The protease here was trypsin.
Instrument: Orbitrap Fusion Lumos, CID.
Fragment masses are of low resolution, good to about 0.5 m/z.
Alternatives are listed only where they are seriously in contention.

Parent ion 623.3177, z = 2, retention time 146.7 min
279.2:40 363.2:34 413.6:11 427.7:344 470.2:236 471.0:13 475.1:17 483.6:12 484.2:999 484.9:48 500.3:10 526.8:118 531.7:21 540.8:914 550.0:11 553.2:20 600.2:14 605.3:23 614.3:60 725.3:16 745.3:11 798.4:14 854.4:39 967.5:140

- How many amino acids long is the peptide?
  Length: 9 residues.

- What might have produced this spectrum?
  - (tmt)-ADHGDEILF: secure, 99%

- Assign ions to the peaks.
  y(2) at 279.2; b(3) at 553.2; b(5) at 725.3; b(5)++ at 363.2; b(6) at 854.4; b(6)++ at 427.7; b(7) at 967.5; b(7)++ at 484.2; b(8)++ at 540.8; b(8)-H2O++ at 531.7; p-H2O++ at 614.3